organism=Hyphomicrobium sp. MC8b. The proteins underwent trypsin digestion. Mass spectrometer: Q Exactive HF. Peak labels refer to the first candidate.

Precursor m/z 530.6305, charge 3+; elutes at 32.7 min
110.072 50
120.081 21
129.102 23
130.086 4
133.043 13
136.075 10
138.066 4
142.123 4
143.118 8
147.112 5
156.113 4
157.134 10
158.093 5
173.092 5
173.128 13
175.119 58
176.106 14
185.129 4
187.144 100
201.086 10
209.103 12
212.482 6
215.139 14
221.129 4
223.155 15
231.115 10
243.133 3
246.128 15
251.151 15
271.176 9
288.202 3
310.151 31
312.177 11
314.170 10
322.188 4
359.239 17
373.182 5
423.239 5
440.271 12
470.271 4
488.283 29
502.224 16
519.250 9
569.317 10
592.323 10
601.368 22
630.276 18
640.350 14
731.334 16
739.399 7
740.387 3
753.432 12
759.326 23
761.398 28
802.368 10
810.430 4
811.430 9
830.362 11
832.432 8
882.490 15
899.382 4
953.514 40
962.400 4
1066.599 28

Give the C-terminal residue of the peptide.
It is arginine (R).

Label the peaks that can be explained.
175.119 [y1 +R], 312.177 [y2 +H], 440.271 [y3 +K], 569.317 [y4 +E], 640.350 [y5 +A], 753.432 [y6 +L], 953.514 [y8 +AE], 1066.599 [y9 +L], 215.139 [b2 +TI], 158.093 [y1-NH3], 187.144 [a2], 157.134 [LA-CO internal], 173.092 [TA internal], 185.129 [LA internal], 201.086 [AE internal], 209.103 [AH internal], 223.155 [HL-CO internal], 243.133 [EL internal], 251.151 [HL internal], 310.151 [TAH internal], 314.170 [LAE internal], 322.188 [AHL internal], 110.072 [immonium H]

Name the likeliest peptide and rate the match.
TITAHLAELAEKHR (confidence 0.99)

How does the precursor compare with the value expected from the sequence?
+0.7 ppm, based on a calculated m/z of 530.6301.

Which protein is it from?
DUF465 domain-containing protein (SAMN04488557_2633, A0A1I7NM08, Hyphomicrobium facile), residues 2 to 15.